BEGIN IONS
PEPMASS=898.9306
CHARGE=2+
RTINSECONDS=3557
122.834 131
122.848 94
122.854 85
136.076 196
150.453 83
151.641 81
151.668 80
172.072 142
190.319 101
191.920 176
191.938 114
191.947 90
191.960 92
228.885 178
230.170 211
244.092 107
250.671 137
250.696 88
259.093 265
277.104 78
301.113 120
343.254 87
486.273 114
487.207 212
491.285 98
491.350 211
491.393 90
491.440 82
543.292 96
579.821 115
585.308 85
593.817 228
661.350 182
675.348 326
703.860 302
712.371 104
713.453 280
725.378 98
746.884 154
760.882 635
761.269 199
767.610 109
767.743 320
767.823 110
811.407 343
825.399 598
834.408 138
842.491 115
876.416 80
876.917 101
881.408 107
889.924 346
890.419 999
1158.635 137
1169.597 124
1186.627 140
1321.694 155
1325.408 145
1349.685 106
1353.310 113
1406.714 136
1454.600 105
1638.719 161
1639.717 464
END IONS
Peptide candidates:
  (+229.16)-LVRDEEGGTYGNEE (prob. 0.99)
PTMs: a TMT 6/10/11-plex tag on the N-terminus; Elemental formula: C72[13C]4H118N19[15N]O30; Calculated mass: 1795.8427 Da; Error: +2.2 ppm; Share of listed intensity explained: 53%; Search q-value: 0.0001; From protein: Cell division ATP-binding protein FtsE (ftsE, A0A2A5L6V2); Residues: 215-228; Species: Lacticaseibacillus rhamnosus; Observed mass: 1795.847 Da
Fragment annotation: 136.076 [immonium Y], 172.072 [internal-GN], 230.170 [intact tag], 244.092 [internal-NE], 259.093 [y2-H2O+], 277.104 [y2+], 301.113 [internal-GNE], 343.254 [b1+], 543.292 [b8++], 585.308 [b9-NH3++], 593.817 [b9++], 675.348 [b10++], 703.860 [b11++], 713.453 [b4+], 760.882 [b12++], 825.399 [b13++], 842.491 [b5+], 889.924 [parent-H2O++], 890.419 [parent-NH3++], 1158.635 [a9+], 1169.597 [b9-NH3+], 1186.627 [b9+], 1321.694 [a10+], 1349.685 [b10+], 1406.714 [b11+], 1454.600 [y13+]

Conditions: Derived from Lacticaseibacillus rhamnosus. The study compares the proteomes of naturally secreted extracellular vesicles (EVs) and artificially generated cell-derived vesicles (CDVs) from a water kefir isolate of Lactobacillus rhamnosus. The vesicle types were also compared in antioxidant and anti-inflammatory cell assays. Six samples were TMT 6-plex labelled and pooled into one LC-MS/MS run. The sample: strain: BS-Pro-8 (KCTC 15876BP); material: bacterial vesicles (extracellular vesicles and cell-derived vesicles, pooled); method: TMT 6-plex, nano-LC C18, Orbitrap Exploris 480; tmt channels: extracellular vesicles and cell-derived vesicles. Protease used: trypsin. How were the ions fragmented? By HCD.